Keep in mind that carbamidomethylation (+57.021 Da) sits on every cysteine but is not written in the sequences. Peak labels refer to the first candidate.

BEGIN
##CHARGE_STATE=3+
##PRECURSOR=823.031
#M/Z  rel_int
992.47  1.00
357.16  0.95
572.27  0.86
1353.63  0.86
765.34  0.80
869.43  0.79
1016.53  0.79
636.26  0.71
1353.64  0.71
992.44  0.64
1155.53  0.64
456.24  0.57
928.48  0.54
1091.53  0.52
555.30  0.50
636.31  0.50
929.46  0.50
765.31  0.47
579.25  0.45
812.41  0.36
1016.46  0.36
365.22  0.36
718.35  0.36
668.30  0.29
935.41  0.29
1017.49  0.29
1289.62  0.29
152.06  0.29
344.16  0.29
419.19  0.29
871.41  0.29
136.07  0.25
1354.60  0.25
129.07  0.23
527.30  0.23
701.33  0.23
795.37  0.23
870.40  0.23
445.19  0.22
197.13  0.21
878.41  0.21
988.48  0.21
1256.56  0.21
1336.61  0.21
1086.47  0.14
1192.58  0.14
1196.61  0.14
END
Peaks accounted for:
ion	m/z
y5	579.25
y6 +G	636.26
y7 +E	765.31
y8 +L	878.41
y9 +G	935.41
y10 +G	992.44
y11 +Y	1155.53
y12 +T	1256.56
y13 +P	1353.63
y6-CH4SO	572.27
y13-NH3	1336.61
y13-H2O^2	668.30
b2-H3PO4	197.13
b3-H3PO4	357.16
b5-H3PO4	555.30
b7-H3PO4	812.41
b8-H3PO4	869.43
int PTYG	419.19
Proposed peptide: T[+79.9663]LCVVQEGFPTYGGLEGGAM[+15.9949]ER, probability 90% or TLCVVQEGFPT[+79.9663]YGGLEGGAM[+15.9949]ER, probability 5%
Same sequence; the site is what is uncertain.
Modifications: phosphorylation on T1 and oxidation on M20
Elemental formula: C102H160N27O38PS2
Matched intensity: 45%
Protein match: Tryptophanase (tnaA, Q8XB34)
Residues: 296-317
Order taken from the database: T1-F9, G18-R22

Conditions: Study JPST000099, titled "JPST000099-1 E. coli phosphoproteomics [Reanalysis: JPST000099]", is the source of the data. The specimen is from Escherichia coli. The peptides result from digestion with trypsin. Acquisition was done on TripleTOF 5600.